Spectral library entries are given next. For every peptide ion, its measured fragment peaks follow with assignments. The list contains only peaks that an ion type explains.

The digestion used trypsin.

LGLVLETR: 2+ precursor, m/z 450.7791
143.117 108 a2
158.092 90 y1-NH3
171.113 226 b2
175.119 172 y1
185.165 246 int. LV-CO
213.160 113 int. LV
259.139 89 y2-NH3
270.181 106 int. GLV
276.166 503 y2
284.197 237 b3
405.210 115 y3
518.294 999 y4
617.362 583 y5
730.442 195 y6
787.468 641 y7
Reliability: confident, 99%

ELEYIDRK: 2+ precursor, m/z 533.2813
129.102 183 y1-H2O
130.086 56 y1-NH3
136.076 999 immonium Y
215.139 877 a2
225.123 194 b2-H2O
243.133 193 b2
303.214 299 y2
347.698 60 y5++
354.166 102 b3-H2O
418.240 220 y3
524.277 59 prec-H2O++
531.325 378 y4
694.387 486 y5
805.421 94 y6-H2O
823.431 433 y6
Reliability: confident, 99%

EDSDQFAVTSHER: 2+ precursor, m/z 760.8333
175.119 351 y1
203.066 235 int. DS
227.066 192 b2-H2O
244.092 194 int. DQ
245.076 207 b2
304.162 133 y2
314.099 116 b3-H2O
331.125 77 int. SDQ
429.123 201 b4-H2O
441.218 190 y3
446.151 142 int. DSDQ
473.739 97 y8++
528.251 285 y4
557.182 122 b5-H2O
612.278 128 y5-NH3
629.300 902 y5
704.256 159 b6-H2O
728.370 662 y6
799.407 999 y7
946.476 811 y8
1057.509 108 y9-NH3
1074.541 209 y9
Reliability: confident, 99%